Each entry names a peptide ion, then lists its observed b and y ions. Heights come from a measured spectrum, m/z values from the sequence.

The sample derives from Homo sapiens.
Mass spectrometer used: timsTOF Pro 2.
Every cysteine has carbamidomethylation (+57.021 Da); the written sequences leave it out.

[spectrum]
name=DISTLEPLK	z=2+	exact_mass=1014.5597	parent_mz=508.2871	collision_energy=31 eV
Peak m/z,RelativeIntensity,ion
229.12,357,b2
357.25,999,y3
417.20,310,b4
486.29,707,y4
599.38,339,y5
700.42,209,y6
787.46,970,y7
900.54,416,y8

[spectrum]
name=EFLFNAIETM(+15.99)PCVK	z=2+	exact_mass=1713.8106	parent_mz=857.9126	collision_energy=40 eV
Peak m/z,RelativeIntensity,ion
277.12,999,b2
390.20,390,b3
503.26,415,y4
537.27,597,b4
650.30,773,y5
651.31,616,b5
722.35,616,b6
751.35,402,y6
835.43,829,b7
880.39,515,y7
993.47,170,y8
1064.51,572,y9
1065.53,622,b9
1178.55,459,y10
1212.56,515,b10

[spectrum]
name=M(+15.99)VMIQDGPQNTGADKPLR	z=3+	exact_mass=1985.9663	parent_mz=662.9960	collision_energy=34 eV
Peak m/z,RelativeIntensity,ion
247.11,636,b2
378.15,779,b3
385.26,639,y3
429.25,740,y8++
486.27,594,y9++
491.24,604,b4
513.35,657,y4
619.29,423,b5
627.33,150,y12++
628.38,524,y5
684.85,999,y13++
699.41,450,y6
734.32,402,b6
748.88,286,y14++
756.44,311,y7
791.34,492,b7
805.42,747,y15++
850.39,199,b16++
857.48,388,y8
870.94,486,y16++
920.47,325,y17++
971.53,300,y9
1016.45,230,b9
1099.59,185,y10
1130.50,458,b10
1196.64,251,y11
1253.66,213,y12

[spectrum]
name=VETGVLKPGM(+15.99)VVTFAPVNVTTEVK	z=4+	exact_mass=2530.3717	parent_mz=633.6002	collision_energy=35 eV
Peak m/z,RelativeIntensity,ion
330.17,999,b3
375.22,386,y3
387.19,431,b4
476.27,395,y4
486.26,407,b5
493.78,255,y9++
529.30,778,y10++
564.31,416,b11++
577.32,301,y5
613.84,571,b12++
664.37,416,b13++
676.39,298,y6
727.43,328,b7
773.42,389,b15++
790.43,404,y7
824.49,446,b8
889.50,407,y8
986.55,267,y9
1028.54,200,b10
1101.61,307,y21++

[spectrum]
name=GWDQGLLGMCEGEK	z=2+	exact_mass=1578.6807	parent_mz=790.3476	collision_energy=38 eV
Peak m/z,RelativeIntensity,ion
244.11,273,b2
333.18,457,y3
359.14,413,b3
462.22,392,y4
487.19,348,b4
544.22,297,b5
622.25,341,y5
657.30,668,b6
753.29,157,y6
770.38,566,b7
810.31,556,y7
827.40,293,b8
923.40,737,y8
958.45,164,b9
1036.48,453,y9
1093.50,999,y10
1336.59,655,y12

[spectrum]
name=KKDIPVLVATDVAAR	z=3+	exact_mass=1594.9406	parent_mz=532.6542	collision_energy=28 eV
Peak m/z,RelativeIntensity,ion
316.67,220,y6++
397.76,229,b7++
416.26,196,y4
458.27,282,y9++
485.31,189,b4
531.29,422,y5
582.36,169,b5
632.34,999,y6
681.43,280,b6
703.37,739,y7
734.43,187,y14++
794.51,207,b7
802.44,233,y8
893.58,216,b8
915.53,141,y9
1180.69,128,b11

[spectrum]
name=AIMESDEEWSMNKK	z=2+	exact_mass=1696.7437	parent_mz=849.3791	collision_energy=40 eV
Peak m/z,RelativeIntensity,ion
389.25,609,y3
520.29,999,y4
776.31,759,b7
793.40,417,y6
1309.51,518,b11

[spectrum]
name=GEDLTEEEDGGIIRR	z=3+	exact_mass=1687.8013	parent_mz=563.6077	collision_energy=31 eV
Peak m/z,RelativeIntensity,ion
302.10,883,b3
393.73,627,y7++
458.25,528,y8++
516.23,224,b5
522.78,446,y9++
587.30,290,y10++
637.82,680,y11++
671.43,400,y6
694.36,702,y12++
751.88,999,y13++
786.46,294,y7
903.36,239,b8

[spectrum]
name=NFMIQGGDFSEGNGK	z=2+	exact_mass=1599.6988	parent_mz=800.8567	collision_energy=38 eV
Peak m/z,RelativeIntensity,ion
262.12,999,b2
318.18,266,y3
375.20,245,y4
393.16,743,b3
504.24,350,y5
506.24,411,b4
591.27,218,y6
634.30,232,b5
691.32,165,b6
738.34,210,y7
853.37,252,y8
863.37,138,b8
910.39,237,y9
967.41,805,y10
1010.44,130,b9
1095.47,188,y11
1097.47,225,b10
1208.55,162,y12
1339.59,135,y13

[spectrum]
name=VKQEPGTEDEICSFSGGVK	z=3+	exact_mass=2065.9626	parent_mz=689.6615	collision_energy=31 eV
Peak m/z,RelativeIntensity,ion
228.17,470,b2
303.20,355,y3
356.23,486,b3
370.70,641,b7++
421.20,600,y8++
447.26,417,y5
477.74,514,y9++
485.27,681,b4
492.74,570,b9++
542.26,498,y10++
557.26,526,b10++
582.32,292,b5
594.32,373,y6
613.80,386,b11++
639.35,526,b6
681.36,999,y7
693.81,563,b12++
740.39,308,b7
743.33,408,y14++
791.86,482,y15++
810.86,389,b14++
841.39,557,y8
856.38,355,y16++
869.44,342,b8
954.47,277,y9
984.45,286,y18++
984.46,526,b9
1083.51,190,y10
1113.51,292,b10
1198.54,324,y11
1226.59,417,b11
1582.71,215,y15